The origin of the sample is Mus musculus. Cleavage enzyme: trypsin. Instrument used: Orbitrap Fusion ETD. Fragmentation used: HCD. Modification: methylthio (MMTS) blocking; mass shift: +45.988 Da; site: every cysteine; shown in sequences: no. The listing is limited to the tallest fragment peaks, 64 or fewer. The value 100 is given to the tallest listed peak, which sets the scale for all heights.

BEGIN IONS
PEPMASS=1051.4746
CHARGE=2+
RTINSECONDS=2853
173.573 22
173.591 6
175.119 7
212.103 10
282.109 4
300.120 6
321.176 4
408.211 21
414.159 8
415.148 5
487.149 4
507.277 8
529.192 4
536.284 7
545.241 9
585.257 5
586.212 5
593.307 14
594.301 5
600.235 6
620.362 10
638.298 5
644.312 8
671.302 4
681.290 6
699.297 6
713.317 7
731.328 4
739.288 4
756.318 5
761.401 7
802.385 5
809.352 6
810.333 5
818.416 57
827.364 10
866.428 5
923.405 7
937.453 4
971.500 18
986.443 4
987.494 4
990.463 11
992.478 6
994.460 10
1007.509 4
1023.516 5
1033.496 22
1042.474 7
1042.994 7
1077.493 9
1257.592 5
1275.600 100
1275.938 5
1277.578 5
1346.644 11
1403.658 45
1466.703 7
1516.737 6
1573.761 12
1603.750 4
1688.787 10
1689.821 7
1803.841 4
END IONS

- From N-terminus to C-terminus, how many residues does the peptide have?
  Its length is 22 residues.

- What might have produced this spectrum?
  1. NPSDN(deam)GIGAPTSGDGPAGPYTR, probability 0.90

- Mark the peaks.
  y1	175.12
y4	536.28
y5	593.31
y7	761.40
y8	818.42
y10	990.46
y11	1077.49
y13	1275.60
y13^2+	638.30
y14	1346.64
y15	1403.66
y16	1516.74
y17	1573.76
y18	1688.79
y19	1803.84
y21^2+	994.46
b2	212.10
b4	414.16
b5	529.19
b6	586.21
b7	699.30
b8	756.32
b9	827.36
y13-H2O	1257.59
b3-NH3	282.11
b7-H2O	681.29
b8-NH3	739.29
b9-H2O	809.35
b9-NH3	810.33
a7	671.30
precursor-H2O^2+	1042.47
PSD internal	300.12
PSDN(deam) internal	415.15
PSDN(deam)GI internal	585.26

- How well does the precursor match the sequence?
  By calculation the m/z is 1051.4747, which means an error of -0.1 ppm.

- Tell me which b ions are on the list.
  b2, b4, b5, b6, b7, b8 and b9.

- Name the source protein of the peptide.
  Acidic mammalian chitinase (Chia, Q91XA9), residues 275 to 296.

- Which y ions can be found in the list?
  y1, y4, y5, y7, y8, y10, y11, y13, y14, y15, y16, y17, y18, y19 and y21.